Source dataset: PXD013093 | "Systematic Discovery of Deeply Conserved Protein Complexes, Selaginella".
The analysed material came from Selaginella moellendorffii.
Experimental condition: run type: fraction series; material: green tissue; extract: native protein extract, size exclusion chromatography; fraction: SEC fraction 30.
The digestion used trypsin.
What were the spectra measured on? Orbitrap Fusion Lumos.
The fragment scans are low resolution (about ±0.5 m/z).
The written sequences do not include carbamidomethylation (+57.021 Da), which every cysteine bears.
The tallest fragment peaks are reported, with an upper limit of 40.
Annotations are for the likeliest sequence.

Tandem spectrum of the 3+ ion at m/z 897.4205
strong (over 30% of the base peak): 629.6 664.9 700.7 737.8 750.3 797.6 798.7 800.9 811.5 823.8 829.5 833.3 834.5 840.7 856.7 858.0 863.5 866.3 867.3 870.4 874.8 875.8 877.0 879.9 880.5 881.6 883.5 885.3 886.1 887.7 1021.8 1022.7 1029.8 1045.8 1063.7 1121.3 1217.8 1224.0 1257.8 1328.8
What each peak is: y_7 = 829.5, y_9 = 1063.7, y_19^2 = 1045.8, b_12^2 = 664.9, b_13^2 = 700.7, b_14^2 = 750.3, b_16^2 = 858.0
Best candidate: LPM[Oxidation]NEEGEIDLAAVESM[Oxidation]DPEELVK
ID confidence: 0.90
Alternatives: none in contention
PTMs: oxidation on M3 and oxidation on M17; Calculated mass: 2689.2350 Da; Bond coverage: 7 of 23